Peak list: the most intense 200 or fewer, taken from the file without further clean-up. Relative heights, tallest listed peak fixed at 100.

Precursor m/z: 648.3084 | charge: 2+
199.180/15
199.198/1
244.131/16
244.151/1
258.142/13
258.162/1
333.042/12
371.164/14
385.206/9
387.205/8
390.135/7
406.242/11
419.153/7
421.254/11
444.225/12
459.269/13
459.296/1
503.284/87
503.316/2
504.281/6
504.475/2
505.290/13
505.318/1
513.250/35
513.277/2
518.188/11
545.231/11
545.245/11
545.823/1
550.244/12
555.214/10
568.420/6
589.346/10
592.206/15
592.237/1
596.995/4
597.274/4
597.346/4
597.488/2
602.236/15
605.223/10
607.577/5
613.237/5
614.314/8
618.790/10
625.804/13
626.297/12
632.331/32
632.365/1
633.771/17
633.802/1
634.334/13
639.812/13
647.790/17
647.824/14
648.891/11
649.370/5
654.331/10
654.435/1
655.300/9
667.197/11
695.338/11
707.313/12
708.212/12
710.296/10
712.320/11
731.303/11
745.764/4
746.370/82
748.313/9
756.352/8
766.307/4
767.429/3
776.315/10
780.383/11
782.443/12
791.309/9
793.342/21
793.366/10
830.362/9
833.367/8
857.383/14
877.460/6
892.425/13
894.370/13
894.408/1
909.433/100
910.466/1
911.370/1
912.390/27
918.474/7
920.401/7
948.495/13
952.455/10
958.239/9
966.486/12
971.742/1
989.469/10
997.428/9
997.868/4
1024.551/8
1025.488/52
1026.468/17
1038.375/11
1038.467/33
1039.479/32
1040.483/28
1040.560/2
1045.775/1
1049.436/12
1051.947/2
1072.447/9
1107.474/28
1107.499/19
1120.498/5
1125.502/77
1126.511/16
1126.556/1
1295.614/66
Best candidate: (+57.02)-LSEYNEPGTTK [likely, 80%]
Peak labels:
y8	909.433
y5	503.284
y7	746.370
y10	1125.502
precursor	1295.614
y9	1038.467
y9 isotope	1039.479
y6	632.331
y9 2nd isotope	1040.483
b6	793.342
y10-18	1107.499
y10 isotope	1126.511
b2	258.142
b4	550.244
b6-17	776.315
y6-18	614.314

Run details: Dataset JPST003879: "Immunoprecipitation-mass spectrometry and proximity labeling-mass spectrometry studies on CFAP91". Sampled organism(s): Mus musculus. Conditions of this sample: method: nanoLC-MS/MS, timsTOF Pro. Enzymatic digestion was performed using trypsin.